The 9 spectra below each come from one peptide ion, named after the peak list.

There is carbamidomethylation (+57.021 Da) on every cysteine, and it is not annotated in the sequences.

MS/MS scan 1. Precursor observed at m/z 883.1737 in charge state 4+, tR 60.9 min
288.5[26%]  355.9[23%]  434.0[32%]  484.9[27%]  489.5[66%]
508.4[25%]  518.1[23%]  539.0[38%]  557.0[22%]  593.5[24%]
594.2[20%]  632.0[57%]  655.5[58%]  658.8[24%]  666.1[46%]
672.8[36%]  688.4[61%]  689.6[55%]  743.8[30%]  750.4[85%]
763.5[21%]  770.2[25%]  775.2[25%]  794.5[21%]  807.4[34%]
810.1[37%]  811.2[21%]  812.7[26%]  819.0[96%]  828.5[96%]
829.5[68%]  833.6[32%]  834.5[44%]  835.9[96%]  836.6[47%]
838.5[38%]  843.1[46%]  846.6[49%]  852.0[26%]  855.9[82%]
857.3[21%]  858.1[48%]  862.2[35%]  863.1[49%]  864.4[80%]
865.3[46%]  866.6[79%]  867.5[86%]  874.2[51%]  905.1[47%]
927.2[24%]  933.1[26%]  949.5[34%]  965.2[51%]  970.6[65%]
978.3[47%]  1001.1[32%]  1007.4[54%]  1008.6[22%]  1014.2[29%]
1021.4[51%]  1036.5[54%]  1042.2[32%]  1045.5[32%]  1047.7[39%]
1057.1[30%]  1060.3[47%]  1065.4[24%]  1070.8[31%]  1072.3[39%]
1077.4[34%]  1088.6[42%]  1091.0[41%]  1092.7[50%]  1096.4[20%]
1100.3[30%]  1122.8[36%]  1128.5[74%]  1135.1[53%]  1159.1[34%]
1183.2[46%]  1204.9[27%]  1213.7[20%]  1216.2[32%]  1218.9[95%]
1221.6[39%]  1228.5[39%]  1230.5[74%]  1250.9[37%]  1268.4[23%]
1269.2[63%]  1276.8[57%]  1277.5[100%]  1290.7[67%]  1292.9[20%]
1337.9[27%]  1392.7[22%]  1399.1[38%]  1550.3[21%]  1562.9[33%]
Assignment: CTVPNTIALTFDDGPHIWTENAVNQLEAAGM(+15.99)K
Match confidence: good, 90%
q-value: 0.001
Peaks accounted for: 1277.5 -> b23^2, 1230.5 -> y22^2, 970.6 -> b9, 1135.1 -> b20^2, 1070.8 -> b19^2, 927.2 -> b17^2, 857.3 -> b8

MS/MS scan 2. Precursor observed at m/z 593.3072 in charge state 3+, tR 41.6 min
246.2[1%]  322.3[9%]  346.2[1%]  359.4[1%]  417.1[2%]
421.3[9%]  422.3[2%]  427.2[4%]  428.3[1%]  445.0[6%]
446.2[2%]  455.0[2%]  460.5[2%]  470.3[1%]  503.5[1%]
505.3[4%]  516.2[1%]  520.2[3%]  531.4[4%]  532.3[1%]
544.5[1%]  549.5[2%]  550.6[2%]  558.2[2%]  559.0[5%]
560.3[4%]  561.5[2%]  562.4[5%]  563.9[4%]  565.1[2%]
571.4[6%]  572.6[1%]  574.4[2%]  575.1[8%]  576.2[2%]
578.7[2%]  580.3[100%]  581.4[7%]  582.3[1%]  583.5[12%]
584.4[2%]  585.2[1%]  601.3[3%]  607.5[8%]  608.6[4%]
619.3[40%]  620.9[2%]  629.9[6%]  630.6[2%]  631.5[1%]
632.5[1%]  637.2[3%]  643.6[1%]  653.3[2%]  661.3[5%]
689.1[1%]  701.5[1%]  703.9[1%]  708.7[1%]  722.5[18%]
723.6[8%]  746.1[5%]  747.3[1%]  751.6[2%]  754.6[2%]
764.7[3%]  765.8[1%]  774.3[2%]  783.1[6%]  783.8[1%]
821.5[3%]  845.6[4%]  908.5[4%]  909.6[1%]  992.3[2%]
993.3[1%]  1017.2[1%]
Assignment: GSDFLVPTSGQALGATTR
Match confidence: good, 90%
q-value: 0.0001
Peaks accounted for: 580.3 -> y12^2, 619.3 -> b6, 629.9 -> y13^2, 505.3 -> y5, 520.2 -> b5

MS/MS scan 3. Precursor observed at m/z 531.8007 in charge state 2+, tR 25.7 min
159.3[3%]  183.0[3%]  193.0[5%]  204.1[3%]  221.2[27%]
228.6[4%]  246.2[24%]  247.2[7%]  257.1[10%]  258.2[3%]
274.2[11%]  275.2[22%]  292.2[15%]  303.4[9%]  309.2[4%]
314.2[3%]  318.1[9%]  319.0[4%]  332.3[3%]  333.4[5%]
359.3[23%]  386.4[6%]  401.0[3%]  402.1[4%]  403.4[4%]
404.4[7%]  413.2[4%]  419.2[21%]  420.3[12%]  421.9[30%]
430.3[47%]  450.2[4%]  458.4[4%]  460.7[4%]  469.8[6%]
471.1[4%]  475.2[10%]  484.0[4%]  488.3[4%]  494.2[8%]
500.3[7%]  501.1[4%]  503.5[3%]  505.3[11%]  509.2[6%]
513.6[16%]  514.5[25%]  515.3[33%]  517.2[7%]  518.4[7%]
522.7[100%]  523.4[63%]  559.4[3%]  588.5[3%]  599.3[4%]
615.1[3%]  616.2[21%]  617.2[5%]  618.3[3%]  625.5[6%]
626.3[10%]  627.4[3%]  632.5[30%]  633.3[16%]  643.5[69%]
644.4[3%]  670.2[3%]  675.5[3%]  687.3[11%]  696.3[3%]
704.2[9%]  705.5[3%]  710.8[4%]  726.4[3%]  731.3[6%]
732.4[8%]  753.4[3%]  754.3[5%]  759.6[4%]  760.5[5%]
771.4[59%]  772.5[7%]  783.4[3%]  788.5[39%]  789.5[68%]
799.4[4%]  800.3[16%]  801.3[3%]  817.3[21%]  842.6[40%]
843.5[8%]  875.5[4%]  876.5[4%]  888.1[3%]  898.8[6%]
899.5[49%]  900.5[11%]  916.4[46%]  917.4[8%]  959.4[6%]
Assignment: YGAQNVALVK
Match confidence: firm, 99%
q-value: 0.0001
Peaks accounted for: 522.7 -> p-H2O^2, 643.5 -> y6, 771.4 -> y7, 899.5 -> y9, 430.3 -> y4, 916.4 -> b9, 842.6 -> y8, 421.9 -> y8^2, 221.2 -> b2, 246.2 -> y2, 359.3 -> y3, 275.2 -> b3-NH3, 817.3 -> b8, 800.3 -> b8-NH3, 633.3 -> b6, 292.2 -> b3, 687.3 -> b7-NH3, 900.5 -> y9 iso1, 274.2 -> b3-H2O, 704.2 -> b7, 917.4 -> b9 iso1, 843.5 -> y8 iso1, 772.5 -> y7 iso1, 517.2 -> b5-NH3, 193.0 -> a2, 799.4 -> b8-H2O, 402.1 -> b4-H2O, 644.4 -> y6 iso1, 801.3 -> b8-NH3 iso1

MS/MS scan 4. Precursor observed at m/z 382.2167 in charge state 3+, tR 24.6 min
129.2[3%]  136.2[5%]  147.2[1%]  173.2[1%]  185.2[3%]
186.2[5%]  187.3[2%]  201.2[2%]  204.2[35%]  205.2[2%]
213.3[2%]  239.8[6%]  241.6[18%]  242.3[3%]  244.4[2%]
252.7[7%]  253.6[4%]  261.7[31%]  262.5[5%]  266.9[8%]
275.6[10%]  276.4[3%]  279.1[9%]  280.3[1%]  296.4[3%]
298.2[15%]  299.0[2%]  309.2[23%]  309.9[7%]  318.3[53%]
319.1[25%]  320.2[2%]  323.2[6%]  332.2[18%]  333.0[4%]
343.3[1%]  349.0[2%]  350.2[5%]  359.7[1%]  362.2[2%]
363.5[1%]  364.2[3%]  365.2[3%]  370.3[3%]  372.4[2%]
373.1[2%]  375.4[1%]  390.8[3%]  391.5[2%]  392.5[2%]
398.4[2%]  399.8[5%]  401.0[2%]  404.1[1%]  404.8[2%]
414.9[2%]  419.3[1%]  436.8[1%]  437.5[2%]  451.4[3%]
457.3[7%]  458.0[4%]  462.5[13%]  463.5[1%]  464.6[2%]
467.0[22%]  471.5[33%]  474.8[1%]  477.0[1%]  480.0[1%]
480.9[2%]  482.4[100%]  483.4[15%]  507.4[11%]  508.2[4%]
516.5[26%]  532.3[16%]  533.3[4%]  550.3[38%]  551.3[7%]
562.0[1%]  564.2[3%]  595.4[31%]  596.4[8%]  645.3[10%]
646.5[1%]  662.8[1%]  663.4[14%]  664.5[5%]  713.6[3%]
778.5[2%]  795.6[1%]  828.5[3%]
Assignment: LVHTVIYDGK
Match confidence: firm, 99%
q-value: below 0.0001
Peaks accounted for: 482.4 -> y4, 550.3 -> b5, 204.2 -> y2, 471.5 -> b8^2, 595.4 -> y5, 516.5 -> y9^2, 467.0 -> y8^2, 241.6 -> y4^2, 332.2 -> b6^2 or b3-H2O, 532.3 -> b5-H2O, 298.2 -> y5^2, 483.4 -> y4 iso1, 663.4 -> b6, 462.5 -> b8-H2O^2, 507.4 -> y9-H2O^2, 275.6 -> b5^2, 266.9 -> b5-H2O^2, 596.4 -> y5 iso1, 551.3 -> b5 iso1, 664.5 -> b6 iso1, 350.2 -> b3, 136.2 -> immonium Y, 186.2 -> y2-H2O, 533.3 -> b5-H2O iso1, 185.2 -> a2, 451.4 -> b4, 213.3 -> b2

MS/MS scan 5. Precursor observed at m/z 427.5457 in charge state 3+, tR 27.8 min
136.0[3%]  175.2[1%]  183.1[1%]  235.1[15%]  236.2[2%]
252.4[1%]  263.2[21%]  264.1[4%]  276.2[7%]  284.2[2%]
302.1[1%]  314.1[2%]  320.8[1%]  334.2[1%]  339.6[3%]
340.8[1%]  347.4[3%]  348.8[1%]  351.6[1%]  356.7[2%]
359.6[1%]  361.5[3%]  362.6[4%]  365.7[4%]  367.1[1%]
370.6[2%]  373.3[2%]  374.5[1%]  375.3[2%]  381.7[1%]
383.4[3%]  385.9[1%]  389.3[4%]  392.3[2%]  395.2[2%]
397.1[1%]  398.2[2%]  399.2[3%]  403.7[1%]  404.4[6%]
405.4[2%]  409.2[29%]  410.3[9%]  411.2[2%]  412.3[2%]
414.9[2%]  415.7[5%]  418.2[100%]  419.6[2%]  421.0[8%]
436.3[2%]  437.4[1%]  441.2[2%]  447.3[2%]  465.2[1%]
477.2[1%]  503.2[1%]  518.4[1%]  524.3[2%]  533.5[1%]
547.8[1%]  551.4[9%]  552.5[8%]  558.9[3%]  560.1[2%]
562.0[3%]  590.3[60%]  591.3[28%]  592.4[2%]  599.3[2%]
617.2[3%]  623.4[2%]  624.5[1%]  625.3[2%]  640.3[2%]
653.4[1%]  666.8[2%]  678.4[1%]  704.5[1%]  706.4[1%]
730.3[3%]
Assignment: GTSQDAGIFQTR
Match confidence: good, 90%
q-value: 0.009
Peaks accounted for: 551.4 -> y4, 404.4 -> y3, 365.7 -> b8^2, 617.2 -> b7, 361.5 -> y6^2, 562.0 -> y10^2, 730.3 -> b8, 599.3 -> b7-H2O, 405.4 -> y3 iso1

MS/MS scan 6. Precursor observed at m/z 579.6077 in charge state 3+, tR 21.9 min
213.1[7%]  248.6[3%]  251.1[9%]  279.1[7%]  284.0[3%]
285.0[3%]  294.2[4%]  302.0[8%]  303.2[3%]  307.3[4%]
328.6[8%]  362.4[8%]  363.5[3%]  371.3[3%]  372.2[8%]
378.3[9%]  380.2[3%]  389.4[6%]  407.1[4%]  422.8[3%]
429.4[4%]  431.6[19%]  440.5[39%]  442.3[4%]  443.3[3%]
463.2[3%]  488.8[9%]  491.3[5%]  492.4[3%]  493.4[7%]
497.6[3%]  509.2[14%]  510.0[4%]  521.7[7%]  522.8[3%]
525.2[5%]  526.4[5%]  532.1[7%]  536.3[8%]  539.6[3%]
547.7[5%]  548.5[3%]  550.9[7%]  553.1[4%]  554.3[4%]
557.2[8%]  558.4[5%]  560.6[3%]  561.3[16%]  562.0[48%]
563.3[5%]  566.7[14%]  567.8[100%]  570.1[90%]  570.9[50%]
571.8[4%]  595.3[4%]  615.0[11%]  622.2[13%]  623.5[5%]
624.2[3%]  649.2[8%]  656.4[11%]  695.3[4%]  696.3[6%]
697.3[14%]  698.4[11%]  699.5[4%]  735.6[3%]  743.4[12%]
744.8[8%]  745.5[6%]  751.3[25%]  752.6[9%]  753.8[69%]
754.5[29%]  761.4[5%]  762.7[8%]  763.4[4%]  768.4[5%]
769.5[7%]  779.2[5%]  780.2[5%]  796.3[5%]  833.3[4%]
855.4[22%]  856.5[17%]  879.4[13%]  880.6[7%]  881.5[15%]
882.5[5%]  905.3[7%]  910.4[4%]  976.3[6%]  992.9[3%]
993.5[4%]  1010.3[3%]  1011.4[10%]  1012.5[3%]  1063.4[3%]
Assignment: IVDYAGGNDASSGTPNAK
Match confidence: good, 85%
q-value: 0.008
Peaks accounted for: 753.8 -> y16-H2O^2, 562.0 -> b5, 751.3 -> b16-H2O^2, 566.7 -> b12-H2O^2, 743.4 -> y8-H2O, 615.0 -> y14-H2O^2, 656.4 -> y7-H2O, 488.8 -> b10^2, 213.1 -> b2, 976.3 -> b10, 761.4 -> y8, 491.3 -> b4, 429.4 -> y4, 1063.4 -> b11

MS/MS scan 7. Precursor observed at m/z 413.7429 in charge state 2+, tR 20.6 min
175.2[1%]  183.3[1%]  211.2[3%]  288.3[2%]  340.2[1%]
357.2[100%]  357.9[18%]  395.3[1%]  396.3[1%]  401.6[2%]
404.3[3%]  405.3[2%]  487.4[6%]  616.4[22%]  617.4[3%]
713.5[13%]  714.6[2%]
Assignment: IPEAQLR
Match confidence: firm, 99%
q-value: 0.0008
Peaks accounted for: 357.2 -> y6^2, 616.4 -> y5, 713.5 -> y6, 487.4 -> y4, 617.4 -> y5 iso1, 211.2 -> b2, 714.6 -> y6 iso1, 288.3 -> y2, 183.3 -> a2, 175.2 -> y1

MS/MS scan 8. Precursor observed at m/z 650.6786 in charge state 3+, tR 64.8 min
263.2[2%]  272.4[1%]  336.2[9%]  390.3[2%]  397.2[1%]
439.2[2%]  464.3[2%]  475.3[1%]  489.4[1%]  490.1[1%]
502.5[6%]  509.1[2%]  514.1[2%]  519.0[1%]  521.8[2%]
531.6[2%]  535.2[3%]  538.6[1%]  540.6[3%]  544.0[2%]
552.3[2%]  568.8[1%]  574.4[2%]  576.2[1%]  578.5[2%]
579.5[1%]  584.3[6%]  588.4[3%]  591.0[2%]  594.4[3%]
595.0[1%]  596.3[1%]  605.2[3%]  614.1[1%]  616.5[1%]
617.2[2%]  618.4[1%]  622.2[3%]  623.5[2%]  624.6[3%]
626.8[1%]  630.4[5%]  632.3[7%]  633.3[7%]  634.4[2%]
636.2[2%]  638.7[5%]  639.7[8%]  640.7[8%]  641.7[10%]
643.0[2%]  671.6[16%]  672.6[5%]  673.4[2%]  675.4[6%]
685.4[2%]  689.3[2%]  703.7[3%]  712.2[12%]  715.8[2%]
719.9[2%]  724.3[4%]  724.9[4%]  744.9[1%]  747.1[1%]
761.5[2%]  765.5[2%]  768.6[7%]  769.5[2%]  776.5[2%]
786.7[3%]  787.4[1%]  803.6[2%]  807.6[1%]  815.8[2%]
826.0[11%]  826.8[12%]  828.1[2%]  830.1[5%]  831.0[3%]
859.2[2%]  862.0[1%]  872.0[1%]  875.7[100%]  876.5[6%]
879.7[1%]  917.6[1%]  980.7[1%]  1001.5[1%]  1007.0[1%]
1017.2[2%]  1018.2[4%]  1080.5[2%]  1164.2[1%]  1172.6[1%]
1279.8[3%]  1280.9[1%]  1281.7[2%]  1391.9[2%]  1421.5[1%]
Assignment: SLVDIFVDKFDPALQDK
Match confidence: firm, 99%
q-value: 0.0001
Peaks accounted for: 875.7 -> y15^2, 671.6 -> y6, 712.2 -> y12^2, 826.0 -> y14^2, 336.2 -> y6^2, 675.4 -> b6, 672.6 -> y6 iso1, 638.7 -> y11^2, 786.7 -> y7, 1279.8 -> b11, 1280.9 -> b11 iso1

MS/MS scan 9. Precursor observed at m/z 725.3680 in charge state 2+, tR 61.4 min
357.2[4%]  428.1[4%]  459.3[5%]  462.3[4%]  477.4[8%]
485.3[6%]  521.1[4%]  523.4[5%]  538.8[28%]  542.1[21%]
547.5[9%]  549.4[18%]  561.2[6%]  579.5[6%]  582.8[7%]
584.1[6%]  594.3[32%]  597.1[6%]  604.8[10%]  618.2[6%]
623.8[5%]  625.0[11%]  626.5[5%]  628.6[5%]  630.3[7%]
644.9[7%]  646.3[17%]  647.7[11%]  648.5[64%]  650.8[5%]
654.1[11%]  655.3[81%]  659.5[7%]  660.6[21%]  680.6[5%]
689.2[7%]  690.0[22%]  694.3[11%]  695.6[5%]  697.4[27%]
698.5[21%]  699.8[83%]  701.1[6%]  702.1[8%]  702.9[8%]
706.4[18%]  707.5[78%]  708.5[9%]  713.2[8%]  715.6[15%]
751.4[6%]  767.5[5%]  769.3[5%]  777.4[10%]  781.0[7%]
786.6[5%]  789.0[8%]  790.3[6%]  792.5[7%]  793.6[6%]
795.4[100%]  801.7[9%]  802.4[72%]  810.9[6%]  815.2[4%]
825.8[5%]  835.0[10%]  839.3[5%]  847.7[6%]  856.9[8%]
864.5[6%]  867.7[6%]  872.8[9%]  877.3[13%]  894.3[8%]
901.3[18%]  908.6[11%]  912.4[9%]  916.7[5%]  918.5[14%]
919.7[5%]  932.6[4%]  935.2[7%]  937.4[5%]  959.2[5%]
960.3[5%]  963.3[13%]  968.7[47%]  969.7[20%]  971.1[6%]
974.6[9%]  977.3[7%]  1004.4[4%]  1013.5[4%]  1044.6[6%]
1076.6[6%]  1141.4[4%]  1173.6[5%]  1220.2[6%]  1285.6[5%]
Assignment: (-17.03)-QDFPALFVETTAK
Match confidence: good, 90%
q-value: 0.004
Peaks accounted for: 795.4 -> y7, 655.3 -> b6, 802.4 -> b7, 648.5 -> y6, 538.8 -> y10^2, 542.1 -> b5, 549.4 -> y5, 908.6 -> y8, 777.4 -> y7-H2O, 630.3 -> y6-H2O, 1076.6 -> y10, 1285.6 -> b12-H2O, 357.2 -> b3-NH3, 1013.5 -> b9-NH3

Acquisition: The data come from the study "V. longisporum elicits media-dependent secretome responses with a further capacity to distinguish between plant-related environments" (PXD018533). The biological source of the sample is Verticillium longisporum. Supernatant proteins precipitated with TCA/acetone, separated by 12% SDS-PAGE, lanes cut into ten slices, in-gel trypsin digestion; C18 PepMap nano-LC with LTQ Velos Pro MS/MS; Proteome Discoverer Sequest/Mascot search, spectral counting. The sample: strain: Vl43; material: culture supernatant (exoproteome); medium: simulated xylem medium; time: 4 days in test medium after 4 days pre-culture. Protease used: trypsin. Note that the data were acquired on LTQ Orbitrap Velos with CID fragmentation. Fragment masses are of low resolution, good to about 0.5 m/z.